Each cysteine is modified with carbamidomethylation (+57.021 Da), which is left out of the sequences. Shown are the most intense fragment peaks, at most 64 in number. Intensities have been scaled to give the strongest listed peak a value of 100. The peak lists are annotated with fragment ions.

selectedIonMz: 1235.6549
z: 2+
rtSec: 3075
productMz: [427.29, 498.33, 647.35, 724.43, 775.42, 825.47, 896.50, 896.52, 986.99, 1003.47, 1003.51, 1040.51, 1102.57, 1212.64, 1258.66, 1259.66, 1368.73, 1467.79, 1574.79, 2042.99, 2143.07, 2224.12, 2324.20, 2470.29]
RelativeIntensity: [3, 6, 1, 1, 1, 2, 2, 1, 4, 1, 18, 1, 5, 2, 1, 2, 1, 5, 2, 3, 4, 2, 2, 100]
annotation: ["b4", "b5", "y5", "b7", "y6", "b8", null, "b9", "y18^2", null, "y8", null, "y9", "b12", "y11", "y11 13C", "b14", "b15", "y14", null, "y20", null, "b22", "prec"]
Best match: TLIVAPQ[Deamidated]TAGCVGVVPMQCLQVK (fairly confident)
Mods: deamidation on Q7; Molecular formula: C107H184N28O32S3; Calculated monoisotopic mass: 2469.2794 Da; Mass error: +6.4 ppm; Share of listed intensity explained: 94%; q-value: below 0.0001; Protein match: DUF4377 domain-containing protein (D1632_09285, A0A3M7LDV6); Species: Chryseobacterium nematophagum; Order not fixed by the main ion series: T1-I3, P6-Q7, G10-V12, G13-V14, P16-M17, C19-V22

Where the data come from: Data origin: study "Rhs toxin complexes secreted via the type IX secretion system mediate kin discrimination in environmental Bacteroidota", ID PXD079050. Species: Chryseobacterium nematophagum. Conditions of this sample: material: culture supernatant (secreted proteins); genotype: wild type; time: overnight culture; extract: TCA precipitation. Digestion: trypsin. Instrument used: timsTOF HT.